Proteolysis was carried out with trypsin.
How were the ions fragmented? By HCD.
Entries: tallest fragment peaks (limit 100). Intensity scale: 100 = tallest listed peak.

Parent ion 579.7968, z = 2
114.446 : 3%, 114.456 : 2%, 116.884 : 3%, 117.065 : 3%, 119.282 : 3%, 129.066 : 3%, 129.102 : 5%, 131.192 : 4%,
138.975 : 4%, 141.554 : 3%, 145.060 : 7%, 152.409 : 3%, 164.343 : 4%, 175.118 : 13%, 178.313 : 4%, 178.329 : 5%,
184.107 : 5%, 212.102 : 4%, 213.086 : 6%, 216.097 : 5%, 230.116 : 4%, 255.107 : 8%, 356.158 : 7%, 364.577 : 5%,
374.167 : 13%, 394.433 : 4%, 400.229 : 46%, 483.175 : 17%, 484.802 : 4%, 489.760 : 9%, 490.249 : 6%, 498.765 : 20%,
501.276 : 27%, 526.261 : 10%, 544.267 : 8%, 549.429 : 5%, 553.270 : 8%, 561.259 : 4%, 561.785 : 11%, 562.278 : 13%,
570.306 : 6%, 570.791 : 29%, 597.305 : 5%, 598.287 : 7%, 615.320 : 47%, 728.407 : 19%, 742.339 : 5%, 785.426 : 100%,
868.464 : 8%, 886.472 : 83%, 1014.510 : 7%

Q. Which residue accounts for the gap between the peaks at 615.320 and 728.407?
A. The step is 113.087; leucine or isoleucine (L/I) has residue mass 113.084 and matches it.

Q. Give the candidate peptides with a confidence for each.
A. GSQTGLNTPQR
Estimated confidence: 99%

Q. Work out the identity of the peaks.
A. a2 at 117.065 | b2 at 145.060 | y1 at 175.118 | SQ internal at 216.097 | b3-H2O at 255.107 | b4-H2O at 356.158 | b4 at 374.167 | y3 at 400.229 | y9-H2O 2+ at 498.765 | y4 at 501.276 | b6-H2O at 526.261 | b6 at 544.267 | p-H2O 2+ at 570.791 | y5-H2O at 597.305 | y5-NH3 at 598.287 | y5 at 615.320 | y6 at 728.407 | b8-NH3 at 742.339 | y7 at 785.426 | y8-H2O at 868.464 | y8 at 886.472

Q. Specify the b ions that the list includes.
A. b2, b4 and b6.

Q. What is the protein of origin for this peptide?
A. J domain-containing protein (AAT19DRAFT_15526, A0A2T0A7I9, Rhodotorula toruloides), residues 12 to 22 (shared; other genes: 1).

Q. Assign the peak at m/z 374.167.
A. The peak at m/z 374.167 is b4: the first 4 residues (GSQT), charge 1+.